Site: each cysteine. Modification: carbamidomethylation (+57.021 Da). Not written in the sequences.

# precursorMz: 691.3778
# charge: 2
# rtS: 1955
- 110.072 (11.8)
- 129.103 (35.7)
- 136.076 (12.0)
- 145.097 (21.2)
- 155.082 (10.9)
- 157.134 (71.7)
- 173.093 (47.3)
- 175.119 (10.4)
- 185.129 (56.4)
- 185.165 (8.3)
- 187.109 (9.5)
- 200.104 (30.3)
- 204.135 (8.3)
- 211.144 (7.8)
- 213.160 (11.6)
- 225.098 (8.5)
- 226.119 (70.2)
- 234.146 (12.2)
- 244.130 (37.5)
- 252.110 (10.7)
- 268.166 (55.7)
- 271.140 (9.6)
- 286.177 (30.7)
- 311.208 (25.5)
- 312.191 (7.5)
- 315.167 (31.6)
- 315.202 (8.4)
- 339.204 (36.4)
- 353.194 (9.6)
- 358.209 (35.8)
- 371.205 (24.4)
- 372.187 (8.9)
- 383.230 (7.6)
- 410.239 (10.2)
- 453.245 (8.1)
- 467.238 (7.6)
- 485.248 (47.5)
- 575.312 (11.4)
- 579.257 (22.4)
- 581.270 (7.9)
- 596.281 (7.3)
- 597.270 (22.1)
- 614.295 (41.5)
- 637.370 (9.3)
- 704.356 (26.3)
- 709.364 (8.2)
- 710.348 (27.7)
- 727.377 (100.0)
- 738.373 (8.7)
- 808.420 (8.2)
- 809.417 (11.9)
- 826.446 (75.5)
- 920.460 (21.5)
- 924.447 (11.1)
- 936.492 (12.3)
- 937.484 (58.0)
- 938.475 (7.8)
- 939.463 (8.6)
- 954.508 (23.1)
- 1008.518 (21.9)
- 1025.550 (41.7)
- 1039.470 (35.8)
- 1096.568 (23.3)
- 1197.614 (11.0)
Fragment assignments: [(234.146, "y2 +SK"), (371.205, "y3 +H"), (485.248, "y4 +N"), (614.295, "y5 +E"), (727.377, "y6 +L"), (826.446, "y7 +V"), (954.508, "y8 +Q"), (1025.550, "y9 +A"), (1096.568, "y10 +A"), (1197.614, "y11 +T"), (185.129, "b2 +LA"), (286.177, "b3 +T"), (129.103, "y1-H2O"), (353.194, "y3-H2O"), (467.238, "y4-H2O"), (596.281, "y5-H2O"), (597.270, "y5-NH3"), (709.364, "y6-H2O"), (710.348, "y6-NH3"), (809.417, "y7-NH3"), (936.492, "y8-H2O"), (937.484, "y8-NH3"), (1008.518, "y9-NH3"), (268.166, "b3-H2O"), (339.204, "b4-H2O"), (410.239, "b5-H2O"), (637.370, "b7-H2O"), (157.134, "a2"), (145.097, "internal-AT-CO"), (155.082, "internal-AT-H2O"), (173.093, "internal-AT"), (185.165, "internal-VL-CO"), (200.104, "internal-AQ"), (213.160, "internal-VL"), (225.098, "internal-HS"), (226.119, "internal-ATA-H2O"), (244.130, "internal-ATA"), (252.110, "internal-NH"), (271.140, "internal-AAQ"), (315.167, "internal-ATAA"), (372.187, "internal-TAAQ"), (110.072, "H immonium")]
Shortlist:
1. LATAAQVLENHSK | 0.99
Modified residues: none; Chemical formula: C59H100N18O20; Theoretical neutral mass: 1380.7361 Da; Protein: TBC1 domain family member 22B (TBC1D22B, Q9NU19); Precursor neutral mass: 1380.741 Da; Residues whose order the peaks leave open: L1-A2, S12-K13

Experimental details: Species: Homo sapiens. MS/MS fragmentation: HCD.